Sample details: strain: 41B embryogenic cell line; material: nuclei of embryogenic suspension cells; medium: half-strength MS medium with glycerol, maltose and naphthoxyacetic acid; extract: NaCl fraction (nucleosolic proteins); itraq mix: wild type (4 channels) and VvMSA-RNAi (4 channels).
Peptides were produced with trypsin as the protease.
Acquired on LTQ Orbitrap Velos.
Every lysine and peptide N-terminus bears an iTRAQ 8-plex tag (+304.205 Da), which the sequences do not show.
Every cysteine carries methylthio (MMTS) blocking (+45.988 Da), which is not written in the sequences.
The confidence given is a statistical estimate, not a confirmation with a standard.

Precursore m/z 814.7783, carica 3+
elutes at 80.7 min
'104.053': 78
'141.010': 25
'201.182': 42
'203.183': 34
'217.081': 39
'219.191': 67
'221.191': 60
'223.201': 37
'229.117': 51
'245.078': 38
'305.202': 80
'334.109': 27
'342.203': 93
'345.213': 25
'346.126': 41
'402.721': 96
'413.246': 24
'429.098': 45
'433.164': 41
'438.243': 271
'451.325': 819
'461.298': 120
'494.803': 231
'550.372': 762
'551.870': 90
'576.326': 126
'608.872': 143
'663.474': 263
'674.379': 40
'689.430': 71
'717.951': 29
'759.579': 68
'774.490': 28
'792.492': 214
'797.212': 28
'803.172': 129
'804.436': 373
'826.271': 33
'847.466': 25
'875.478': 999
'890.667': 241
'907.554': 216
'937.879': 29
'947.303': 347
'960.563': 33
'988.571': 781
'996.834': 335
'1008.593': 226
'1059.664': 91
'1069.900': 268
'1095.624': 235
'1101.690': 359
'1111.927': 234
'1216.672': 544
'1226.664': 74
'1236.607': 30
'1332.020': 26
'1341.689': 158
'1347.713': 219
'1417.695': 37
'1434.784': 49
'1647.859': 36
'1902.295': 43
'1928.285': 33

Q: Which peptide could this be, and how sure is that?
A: GVDLDALLDMSTDELVK, probability 0.99

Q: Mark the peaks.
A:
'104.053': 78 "imm M"
'141.010': 25 "?"
'201.182': 42 "?"
'203.183': 34 "?"
'217.081': 39 "int. TD"
'219.191': 67 "?"
'221.191': 60 "?"
'223.201': 37 "?"
'229.117': 51 "int. DL"
'245.078': 38 "int. DE"
'305.202': 80 "?"
'334.109': 27 "int. DMS"
'342.203': 93 "int. LLD"
'345.213': 25 "?"
'346.126': 41 "int. TDE"
'402.721': 96 "?"
'413.246': 24 "int. LDAL"
'429.098': 45 "?"
'433.164': 41 "int. STDE"
'438.243': 271 "?"
'451.325': 819 "y1"
'461.298': 120 "b2"
'494.803': 231 "?"
'550.372': 762 "y2"
'551.870': 90 "?"
'576.326': 126 "b3"
'608.872': 143 "?"
'663.474': 263 "y3"
'674.379': 40 "?"
'689.430': 71 "b4"
'717.951': 29 "?"
'759.579': 68 "?"
'774.490': 28 "y4-H2O"
'792.492': 214 "y4"
'797.212': 28 "?"
'803.172': 129 "?"
'804.436': 373 "b5"
'826.271': 33 "?"
'847.466': 25 "?"
'875.478': 999 "b6"
'890.667': 241 "?"
'907.554': 216 "y5"
'937.879': 29 "?"
'947.303': 347 "?"
'960.563': 33 "a7"
'988.571': 781 "b7"
'996.834': 335 "?"
'1008.593': 226 "y6"
'1059.664': 91 "?"
'1069.900': 268 "?"
'1095.624': 235 "y7"
'1101.690': 359 "b8"
'1111.927': 234 "?"
'1216.672': 544 "b9"
'1226.664': 74 "y8"
'1236.607': 30 "?"
'1332.020': 26 "?"
'1341.689': 158 "y9"
'1347.713': 219 "b10"
'1417.695': 37 "?"
'1434.784': 49 "b11"
'1647.859': 36 "?"
'1902.295': 43 "?"
'1928.285': 33 "?"